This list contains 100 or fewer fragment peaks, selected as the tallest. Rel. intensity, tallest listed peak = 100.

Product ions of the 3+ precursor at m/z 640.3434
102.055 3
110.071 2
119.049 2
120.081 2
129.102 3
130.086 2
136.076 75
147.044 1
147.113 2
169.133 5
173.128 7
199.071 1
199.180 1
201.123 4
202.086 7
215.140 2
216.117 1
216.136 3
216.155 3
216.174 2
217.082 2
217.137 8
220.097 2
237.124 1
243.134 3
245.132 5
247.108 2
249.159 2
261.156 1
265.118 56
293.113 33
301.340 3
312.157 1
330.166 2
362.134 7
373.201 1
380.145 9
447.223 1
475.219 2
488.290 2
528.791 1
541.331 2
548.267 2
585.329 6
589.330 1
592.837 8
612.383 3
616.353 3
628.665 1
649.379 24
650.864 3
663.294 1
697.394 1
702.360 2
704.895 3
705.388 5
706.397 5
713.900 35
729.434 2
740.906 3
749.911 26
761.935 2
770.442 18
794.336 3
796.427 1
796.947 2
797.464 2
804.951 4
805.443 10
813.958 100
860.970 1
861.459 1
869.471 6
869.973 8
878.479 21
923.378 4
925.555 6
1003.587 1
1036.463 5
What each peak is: y1 (147.113); y4 (488.290); y5 (616.353); y6 (729.434); y8 (925.555); y9++ (541.331); y10++ (592.837); y11++ (649.379); y12++ (713.900); y13++ (770.442); y14++ (813.958); y15++ (878.479); b2 (293.113); b3 (380.145); y1-H2O (129.102); y1-NH3 (130.086); y12-H2O++ (704.895); y12-NH3++ (705.388); y13-NH3++ (761.935); y14-H2O++ (804.951); y14-NH3++ (805.443); y15-H2O++ (869.471); y15-NH3++ (869.973); b3-H2O (362.134); b4-H2O (475.219); a2 (265.118); int(SL-CO) (173.128); int(ES-H2O) (199.071); int(SL) (201.123); int(LE-CO) (215.140); int(ES) (217.082); int(LE) (243.134); int(ESL-H2O) (312.157); int(ESL) (330.166); int(LCR) (373.201); immonium E (102.055); immonium Y (136.076)
Call: YESLELCRPVLQQGRK [0.99]
Mods: none
Elemental formula: C83H139N25O25S
Share of listed intensity explained: 78%
Stretches of unproven order: P9-V10, Q13-R15
Probably mixed in: LMIEMDGTENK, 2+, precursor 640.80. Ions: b2 (245.132); y2 (261.156); y5 (548.267); y6 (663.294); y7 (794.336); y8 (923.378); y9 (1036.463)

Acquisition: The sample was sourced from Mus musculus. For digestion, trypsin was used. Fragment spectra were generated by HCD and measured on Q Exactive HF.